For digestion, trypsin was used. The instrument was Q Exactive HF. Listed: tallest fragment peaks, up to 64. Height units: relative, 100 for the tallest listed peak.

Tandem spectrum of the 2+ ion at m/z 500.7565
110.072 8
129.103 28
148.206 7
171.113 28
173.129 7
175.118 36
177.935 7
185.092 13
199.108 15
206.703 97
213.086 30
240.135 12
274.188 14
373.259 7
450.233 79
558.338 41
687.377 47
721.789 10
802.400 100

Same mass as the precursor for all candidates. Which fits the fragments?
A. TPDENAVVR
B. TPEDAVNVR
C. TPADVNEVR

Final answer: A, TPDENAVVR. Per candidate, the matched b and y ions number 8 for A, 6 for B and 5 for C.

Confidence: 99%
Peak annotations: 175.118 = y1; 274.188 = y2; 373.259 = y3; 558.338 = y5; 687.377 = y6; 802.400 = y7; 450.233 = y8++; 199.108 = b2; 171.113 = a2; 185.092 = internal-PD-CO; 213.086 = internal-PD